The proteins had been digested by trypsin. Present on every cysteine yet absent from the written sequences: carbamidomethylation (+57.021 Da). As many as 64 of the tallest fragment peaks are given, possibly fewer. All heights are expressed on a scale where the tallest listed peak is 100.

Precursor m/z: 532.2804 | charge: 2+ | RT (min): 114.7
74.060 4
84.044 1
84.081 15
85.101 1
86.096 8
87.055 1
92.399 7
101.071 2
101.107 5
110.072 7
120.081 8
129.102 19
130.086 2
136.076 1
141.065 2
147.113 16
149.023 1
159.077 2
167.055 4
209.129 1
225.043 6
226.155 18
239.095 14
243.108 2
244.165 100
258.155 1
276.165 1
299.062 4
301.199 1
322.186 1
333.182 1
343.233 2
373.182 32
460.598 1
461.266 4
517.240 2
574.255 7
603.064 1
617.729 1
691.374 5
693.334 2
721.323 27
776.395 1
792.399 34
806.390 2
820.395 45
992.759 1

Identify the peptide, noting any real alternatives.
RTN[Deamidated]SGGFVPK
Confidence: near certain, 99%
Runners-up: none in contention

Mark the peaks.
74.060 = imm T; 84.081 = imm K-NH3; 101.107 = imm K; 120.081 = imm F; 129.102 = y1-H2O; 130.086 = y1-NH3; 147.113 = y1; 226.155 = y2-H2O; 244.165 = y2; 258.155 = b2; 343.233 = y3; 373.182 = b3; 517.240 = b5; 574.255 = b6; 691.374 = y7; 693.334 = a7; 721.323 = b7; 792.399 = a8; 820.395 = b8

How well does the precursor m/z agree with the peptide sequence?
Using the theoretical m/z of 532.2802, one obtains an error of +0.4 ppm.

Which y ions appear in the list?
y1, y2, y3 and y7.

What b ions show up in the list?
b2, b3, b5, b6, b7 and b8.